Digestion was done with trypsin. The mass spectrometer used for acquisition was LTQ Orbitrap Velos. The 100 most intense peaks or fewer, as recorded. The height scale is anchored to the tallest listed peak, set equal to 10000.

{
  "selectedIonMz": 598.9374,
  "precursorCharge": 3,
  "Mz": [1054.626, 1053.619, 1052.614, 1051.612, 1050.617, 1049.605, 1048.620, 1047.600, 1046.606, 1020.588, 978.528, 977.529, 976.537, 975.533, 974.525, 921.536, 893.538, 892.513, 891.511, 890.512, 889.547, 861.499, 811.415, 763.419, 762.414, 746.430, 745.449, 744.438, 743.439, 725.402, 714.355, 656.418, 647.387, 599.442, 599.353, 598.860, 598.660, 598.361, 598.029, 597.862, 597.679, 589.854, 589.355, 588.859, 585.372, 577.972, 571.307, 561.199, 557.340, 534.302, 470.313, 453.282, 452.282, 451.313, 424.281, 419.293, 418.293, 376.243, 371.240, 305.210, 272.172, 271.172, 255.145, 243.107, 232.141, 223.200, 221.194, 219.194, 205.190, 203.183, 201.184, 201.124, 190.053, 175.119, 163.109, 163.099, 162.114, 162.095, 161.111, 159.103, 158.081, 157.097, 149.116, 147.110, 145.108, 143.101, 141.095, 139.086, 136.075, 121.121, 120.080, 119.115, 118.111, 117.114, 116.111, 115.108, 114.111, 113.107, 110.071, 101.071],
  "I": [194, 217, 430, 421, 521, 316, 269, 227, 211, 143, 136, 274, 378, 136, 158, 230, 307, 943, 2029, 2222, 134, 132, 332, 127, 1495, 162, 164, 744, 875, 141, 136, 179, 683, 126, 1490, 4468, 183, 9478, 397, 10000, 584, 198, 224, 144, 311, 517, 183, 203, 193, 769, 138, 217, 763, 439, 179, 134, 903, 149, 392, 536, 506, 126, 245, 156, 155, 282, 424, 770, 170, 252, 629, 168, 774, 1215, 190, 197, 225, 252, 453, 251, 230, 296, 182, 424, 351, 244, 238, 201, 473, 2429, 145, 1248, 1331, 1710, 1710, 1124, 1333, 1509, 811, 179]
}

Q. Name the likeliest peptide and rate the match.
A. [Acetyl]-M[Oxidation]QNESGDNVDLYVPR
Estimated probability: 99%

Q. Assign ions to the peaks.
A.
101.071,imm Q
113.107,tag reporter
114.111,tag reporter
115.108,tag reporter
116.111,tag reporter
117.114,tag reporter
118.111,tag reporter
119.115,tag reporter
121.121,tag reporter
136.075,imm Y
175.119,y1
190.053,b1
255.145,y2-NH3
272.172,y2
371.240,y3
534.302,y4
561.199,b4
647.387,y5
762.414,y6
763.419,y6 isotope